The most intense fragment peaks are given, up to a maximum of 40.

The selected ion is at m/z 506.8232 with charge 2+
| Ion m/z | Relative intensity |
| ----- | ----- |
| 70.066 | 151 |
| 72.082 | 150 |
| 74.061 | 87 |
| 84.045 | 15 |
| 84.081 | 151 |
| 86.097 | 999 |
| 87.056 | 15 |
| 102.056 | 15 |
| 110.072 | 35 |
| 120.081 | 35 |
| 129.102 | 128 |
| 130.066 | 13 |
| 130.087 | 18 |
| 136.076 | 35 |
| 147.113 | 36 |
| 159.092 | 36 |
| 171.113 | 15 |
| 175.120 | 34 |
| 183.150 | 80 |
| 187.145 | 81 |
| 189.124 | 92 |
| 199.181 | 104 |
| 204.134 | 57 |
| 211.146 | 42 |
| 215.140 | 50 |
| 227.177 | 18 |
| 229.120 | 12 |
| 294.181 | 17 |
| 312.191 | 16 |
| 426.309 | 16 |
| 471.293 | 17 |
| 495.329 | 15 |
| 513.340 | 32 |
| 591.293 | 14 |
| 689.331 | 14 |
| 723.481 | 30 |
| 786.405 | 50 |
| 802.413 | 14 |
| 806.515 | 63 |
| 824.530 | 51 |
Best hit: KIALSPLTLG (probable)
Modified residues: none | Elemental formula: C47H85N11O13 | Theoretical neutral mass: 1011.6328 Da | Precursor mass error: -1.0 ppm | Intensity explained: 70% | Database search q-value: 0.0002 | Neutral mass: 1011.632 Da | Order not fixed by the main ion series: K1-L4, P6-L7, L9-G10
Interpreted peaks: imm(P) 70.066, imm(T) 74.061, imm(K-NH3) 84.081, imm(L/I) 86.097, y2-H2O 171.113, internal-PL-CO 183.150, internal-LT-CO 187.145, y2 189.124, internal-PL 211.146, internal-LT 215.140, internal-PLT-H2O 294.181, internal-PLT 312.191, b4 426.309, b5-H2O 495.329, b5 513.340, b7 723.481, b8-H2O 806.515, b8 824.530

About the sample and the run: Species: Microbacterium sp. Recorded for this sample: strain: HG3. Enzyme used for proteolysis: trypsin. Note that the instrument was Q Exactive HF.